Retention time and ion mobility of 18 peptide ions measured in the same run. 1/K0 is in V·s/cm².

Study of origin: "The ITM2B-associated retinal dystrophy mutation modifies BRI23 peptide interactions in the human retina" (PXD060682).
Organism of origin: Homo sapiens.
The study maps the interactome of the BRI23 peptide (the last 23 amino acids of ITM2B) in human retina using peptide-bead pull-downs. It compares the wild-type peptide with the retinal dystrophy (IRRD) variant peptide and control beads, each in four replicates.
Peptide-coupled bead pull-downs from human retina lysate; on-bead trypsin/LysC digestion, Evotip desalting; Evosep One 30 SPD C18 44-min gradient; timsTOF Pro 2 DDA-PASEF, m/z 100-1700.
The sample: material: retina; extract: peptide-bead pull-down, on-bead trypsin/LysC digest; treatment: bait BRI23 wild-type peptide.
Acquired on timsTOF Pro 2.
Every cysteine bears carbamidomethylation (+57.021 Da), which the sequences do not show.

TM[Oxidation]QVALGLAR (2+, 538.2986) RT 20.0 min; 1/K0 = 0.877
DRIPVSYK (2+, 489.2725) RT 12.6 min; 1/K0 = 0.836
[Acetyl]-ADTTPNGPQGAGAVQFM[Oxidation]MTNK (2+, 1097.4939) RT 30.1 min; 1/K0 = 1.213
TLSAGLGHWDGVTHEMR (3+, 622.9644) RT 25.1 min; 1/K0 = 0.913
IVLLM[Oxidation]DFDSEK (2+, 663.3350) RT 38.0 min; 1/K0 = 0.955
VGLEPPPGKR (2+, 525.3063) RT 10.6 min; 1/K0 = 0.875
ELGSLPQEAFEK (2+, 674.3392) RT 27.1 min; 1/K0 = 0.975
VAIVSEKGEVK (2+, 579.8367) RT 10.2 min; 1/K0 = 0.930
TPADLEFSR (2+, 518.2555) RT 18.9 min; 1/K0 = 0.859
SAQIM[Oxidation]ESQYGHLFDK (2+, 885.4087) RT 29.0 min; 1/K0 = 1.146
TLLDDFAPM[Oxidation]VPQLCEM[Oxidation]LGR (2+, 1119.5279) RT 38.7 min; 1/K0 = 1.234
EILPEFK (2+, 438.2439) RT 26.7 min; 1/K0 = 0.833
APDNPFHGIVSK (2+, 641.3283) RT 21.7 min; 1/K0 = 0.967
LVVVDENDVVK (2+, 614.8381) RT 22.2 min; 1/K0 = 0.959
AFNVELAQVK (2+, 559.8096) RT 27.4 min; 1/K0 = 0.902
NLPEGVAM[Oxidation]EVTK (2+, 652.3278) RT 25.2 min; 1/K0 = 0.952
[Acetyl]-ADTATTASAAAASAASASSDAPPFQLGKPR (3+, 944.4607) RT 33.3 min; 1/K0 = 1.169
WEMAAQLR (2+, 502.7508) RT 24.5 min; 1/K0 = 0.847